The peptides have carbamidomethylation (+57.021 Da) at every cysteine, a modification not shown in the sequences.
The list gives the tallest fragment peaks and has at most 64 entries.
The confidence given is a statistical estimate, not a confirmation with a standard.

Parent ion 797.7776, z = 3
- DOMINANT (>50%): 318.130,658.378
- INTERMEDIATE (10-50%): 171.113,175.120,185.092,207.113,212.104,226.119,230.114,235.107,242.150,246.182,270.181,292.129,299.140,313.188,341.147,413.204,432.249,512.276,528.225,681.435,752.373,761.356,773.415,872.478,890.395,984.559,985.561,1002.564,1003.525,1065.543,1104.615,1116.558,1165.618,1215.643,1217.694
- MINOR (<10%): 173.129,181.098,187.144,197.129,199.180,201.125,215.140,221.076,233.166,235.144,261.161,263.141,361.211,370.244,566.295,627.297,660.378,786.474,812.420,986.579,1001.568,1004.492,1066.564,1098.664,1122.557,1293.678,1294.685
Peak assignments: 246.18 -> y2 +VK; 361.21 -> y3 +D; 658.38 -> y6 +PSL; 773.42 -> y7 +D; 872.48 -> y8 +V; 985.56 -> y9 +L; 370.24 -> b3 +KLQ; 681.44 -> b6 +PTI; 1002.56 -> b9 +FSS; 1165.62 -> b10 +Y; 1293.68 -> b11 +Q; 1066.56 -> y19-H2O++; 984.56 -> b9-H2O; 413.20 -> internal DPSL; 512.28 -> internal PSLDV; 1294.69 -> b11 iso1
Leading candidate: KLQPTIFSSYQLLVDPSLDVK
Confidence in the match: 99%
Modifications: none; Error: +0.5 ppm; Intensity explained: 35%; Neutral mass: 2390.311 Da; Order not fixed by the main ion series: K1-Q3, P4-I6, F7-S9, P16-L18, V20-K21

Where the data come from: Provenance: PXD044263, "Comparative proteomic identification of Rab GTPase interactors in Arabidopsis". Organism(s): Arabidopsis thaliana. Digestion protease: trypsin. Acquisition was done on Q Exactive.